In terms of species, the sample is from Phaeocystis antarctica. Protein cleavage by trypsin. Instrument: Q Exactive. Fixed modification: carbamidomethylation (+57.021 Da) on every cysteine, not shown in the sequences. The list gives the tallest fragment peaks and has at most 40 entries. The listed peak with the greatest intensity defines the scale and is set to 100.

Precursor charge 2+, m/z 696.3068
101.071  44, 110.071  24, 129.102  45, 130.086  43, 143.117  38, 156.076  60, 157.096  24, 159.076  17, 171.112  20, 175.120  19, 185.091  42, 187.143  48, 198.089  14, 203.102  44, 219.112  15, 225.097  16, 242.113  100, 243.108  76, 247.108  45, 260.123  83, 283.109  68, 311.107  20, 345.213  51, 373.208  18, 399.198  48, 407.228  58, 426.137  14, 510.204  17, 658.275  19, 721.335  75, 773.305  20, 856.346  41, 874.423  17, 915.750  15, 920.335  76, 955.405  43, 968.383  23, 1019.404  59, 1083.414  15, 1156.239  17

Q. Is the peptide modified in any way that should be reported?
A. Reportable modification: yes; oxidation on M6.

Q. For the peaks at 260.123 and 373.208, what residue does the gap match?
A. The interval measures 113.085 and matches leucine or isoleucine (L/I), residue mass 113.084.

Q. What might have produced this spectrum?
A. TTGIVM(+15.99)DSGDGVSH, 99%

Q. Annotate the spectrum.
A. 156.076 y1; 243.108 y2; 399.198 y4; 658.275 y7; 773.305 y8; 920.335 y9; 1019.404 y10; 510.204 y10(2+); 203.102 b2; 260.123 b3; 373.208 b4; 225.097 y2-H2O; 856.346 y9-CH4SO; 955.405 y10-CH4SO; 185.091 b2-H2O; 242.113 b3-H2O; 345.213 a4; 129.102 internal GV-CO; 143.117 internal GI-CO; 157.096 internal GV; 159.076 internal TG; 171.112 internal GI; 247.108 internal VM(+15.99); 110.071 imm(H)

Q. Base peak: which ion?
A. The identity of the m/z 242.113 peak is b3-H2O: the first 3 residues (TTG), charge 1+ after loss of water.

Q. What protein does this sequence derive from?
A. Actin (PANT1444_LOCUS18605, A0A6T7U5C1), residues 149 to 162.

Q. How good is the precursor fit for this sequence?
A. Error in ppm: -3.2 (calculated m/z 696.3090).

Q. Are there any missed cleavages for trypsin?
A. Count: 0.